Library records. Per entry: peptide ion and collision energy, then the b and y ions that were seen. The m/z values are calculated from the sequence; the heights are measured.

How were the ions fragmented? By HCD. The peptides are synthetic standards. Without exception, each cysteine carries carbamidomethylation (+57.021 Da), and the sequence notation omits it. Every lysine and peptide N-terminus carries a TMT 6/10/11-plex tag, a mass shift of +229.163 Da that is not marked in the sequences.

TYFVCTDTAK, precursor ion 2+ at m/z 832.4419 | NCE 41
331.218 / 80 = b1
376.276 / 64 = y1
447.313 / 32 = y2
494.281 / 86 = b2
548.361 / 74 = y3
641.350 / 100 = b3
663.387 / 18 = y4
740.418 / 40 = b4
764.435 / 23 = y5
900.449 / 16 = b5
924.466 / 33 = y6
1001.496 / 4 = b6
1023.534 / 20 = y7
1116.523 / 30 = b7
1170.603 / 9 = y8
1217.571 / 8 = b8
1288.608 / 2 = b9
1333.666 / 7 = y9

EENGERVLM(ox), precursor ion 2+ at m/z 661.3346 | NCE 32
166.053 / 31 = y1
279.137 / 16 = y2
359.213 / 21 = b1
378.206 / 3 = y3
472.735 / 57 = b6²⁺
488.255 / 24 = b2
522.270 / 26 = b7²⁺
534.307 / 12 = y4
578.812 / 100 = b8²⁺
602.298 / 13 = b3
659.320 / 13 = b4
720.371 / 3 = y6
788.362 / 36 = b5
834.414 / 12 = y7
963.456 / 12 = y8
1156.616 / 4 = b8

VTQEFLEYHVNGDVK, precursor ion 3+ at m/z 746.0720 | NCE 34
329.239 / 11 = b1
376.276 / 32 = y1
430.286 / 3 = b2
475.344 / 48 = y2
499.285 / 26 = y7²⁺
558.345 / 7 = b3
580.817 / 13 = y8²⁺
590.371 / 8 = y3
645.338 / 2 = y9²⁺
647.393 / 33 = y4
687.387 / 37 = b4
688.856 / 38 = b9²⁺
701.880 / 1 = y10²⁺
738.390 / 15 = b10²⁺
761.435 / 100 = y5
775.414 / 2 = y11²⁺
795.412 / 8 = b11²⁺
823.922 / 2 = b12²⁺
834.456 / 42 = b5
860.504 / 56 = y6
881.436 / 7 = b13²⁺
930.970 / 3 = b14²⁺
947.540 / 22 = b6
954.489 / 3 = y14²⁺
997.563 / 13 = y7
1076.583 / 68 = b7
1160.626 / 3 = y8
1239.646 / 44 = b8
1289.669 / 3 = y9
1376.705 / 1 = b9

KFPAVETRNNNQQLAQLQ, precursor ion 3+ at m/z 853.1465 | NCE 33
147.076 / 78 = y1
260.160 / 70 = y2
294.218 / 5 = b1²⁺
367.752 / 12 = b2²⁺
388.219 / 8 = y3
451.797 / 14 = b4²⁺
459.256 / 4 = y4
501.331 / 6 = b5²⁺
565.852 / 9 = b6²⁺
572.340 / 3 = y5
587.428 / 21 = b1
616.376 / 3 = b7²⁺
694.427 / 6 = b8²⁺
700.399 / 100 = y6
734.497 / 13 = b2
751.448 / 3 = b9²⁺
808.470 / 8 = b10²⁺
865.491 / 16 = b11²⁺
902.586 / 3 = b4
929.520 / 31 = b12²⁺
993.550 / 87 = b13²⁺
1050.092 / 69 = b14²⁺
1085.610 / 92 = b15²⁺
1130.697 / 8 = b6
1149.640 / 96 = b16²⁺
1206.182 / 12 = b17²⁺

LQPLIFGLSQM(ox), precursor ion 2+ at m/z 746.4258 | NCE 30
166.053 / 54 = y1
294.112 / 42 = y2
343.254 / 22 = b1
381.144 / 41 = y3
471.313 / 68 = b2
681.450 / 71 = b4
794.534 / 100 = b5
941.602 / 46 = b6
998.624 / 84 = b7
1111.708 / 65 = b8
1198.740 / 20 = b9

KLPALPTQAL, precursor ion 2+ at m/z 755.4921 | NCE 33
132.102 / 6 = y1
203.139 / 4 = y2
331.198 / 8 = y3
432.245 / 3 = y4
491.347 / 100 = b5²⁺
529.298 / 38 = y5
539.873 / 12 = b6²⁺
587.428 / 18 = b1
590.397 / 40 = b7²⁺
642.382 / 6 = y6
654.426 / 88 = b8²⁺
689.945 / 65 = b9²⁺
700.512 / 28 = b2
810.472 / 5 = y8
868.602 / 27 = b4
923.556 / 1 = y9
981.686 / 76 = b5
1179.786 / 8 = b7

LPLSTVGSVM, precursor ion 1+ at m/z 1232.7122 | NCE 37
249.127 / 2 = y2
343.254 / 100 = b1
440.307 / 18 = b2
553.391 / 25 = b3
640.423 / 34 = b4
741.471 / 35 = b5
840.539 / 12 = b6
890.465 / 3 = y9
897.561 / 16 = b7
984.593 / 17 = b8
1083.661 / 3 = b9

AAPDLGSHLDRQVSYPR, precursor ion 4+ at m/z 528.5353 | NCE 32
175.119 / 7 = y1
272.172 / 8 = y2
301.207 / 15 = b1
372.244 / 52 = b2
424.227 / 16 = y10³⁺
435.235 / 4 = y3
453.251 / 19 = y7²⁺
454.916 / 1 = b11³⁺
472.244 / 4 = y12³⁺
509.939 / 5 = y13³⁺
510.765 / 13 = y8²⁺
522.267 / 15 = y4
567.307 / 38 = y9²⁺
580.632 / 2 = y15³⁺
584.324 / 100 = b4
621.336 / 6 = y5
635.836 / 21 = y10²⁺
679.352 / 15 = y11²⁺
681.870 / 2 = b11²⁺
697.408 / 3 = b5
707.863 / 43 = y12²⁺
749.394 / 7 = y6
754.430 / 9 = b6
764.405 / 7 = y13²⁺
821.918 / 6 = y14²⁺
838.950 / 1 = b14²⁺
841.462 / 5 = b7
870.445 / 3 = y15²⁺
905.495 / 1 = y7
978.521 / 1 = b8
1091.605 / 1 = b9

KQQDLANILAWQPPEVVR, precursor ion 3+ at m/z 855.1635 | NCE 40
175.119 / 11 = y1
274.187 / 2 = y2
294.218 / 1 = b1²⁺
300.179 / 2 = y5²⁺
348.706 / 3 = y6²⁺
358.247 / 2 = b2²⁺
373.256 / 6 = y3
422.276 / 3 = b3²⁺
479.790 / 70 = b4²⁺
502.298 / 2 = y4
536.332 / 21 = b5²⁺
571.850 / 30 = b6²⁺
587.428 / 4 = b1
599.351 / 9 = y5
628.872 / 100 = b7²⁺
685.414 / 26 = b8²⁺
696.404 / 42 = y6
715.487 / 2 = b2
741.956 / 10 = b9²⁺
777.474 / 5 = b10²⁺
803.459 / 2 = y14²⁺
824.462 / 8 = y7
843.545 / 2 = b3
958.572 / 10 = b4
1010.542 / 16 = y8
1071.656 / 4 = b5
1081.579 / 22 = y9
1142.693 / 5 = b6
1194.663 / 15 = y10
1256.736 / 10 = b7
1307.747 / 3 = y11
1369.820 / 2 = b8
1421.790 / 3 = y12
1482.904 / 1 = b9
1492.827 / 2 = y13
1553.942 / 1 = b10
1605.911 / 2 = y14

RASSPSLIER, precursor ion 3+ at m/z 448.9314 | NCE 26
175.119 / 75 = y1
193.639 / 6 = b1²⁺
229.158 / 3 = b2²⁺
272.674 / 6 = b3²⁺
304.162 / 6 = y2
316.190 / 31 = b4²⁺
357.711 / 38 = y6²⁺
401.227 / 3 = y7²⁺
408.232 / 16 = b6²⁺
417.246 / 22 = y3
464.774 / 53 = b7²⁺
521.316 / 47 = b8²⁺
530.330 / 16 = y4
585.838 / 100 = b9²⁺
617.362 / 25 = y5
714.414 / 41 = y6
801.446 / 6 = y7
815.457 / 3 = b6
888.479 / 3 = y8
928.541 / 9 = b7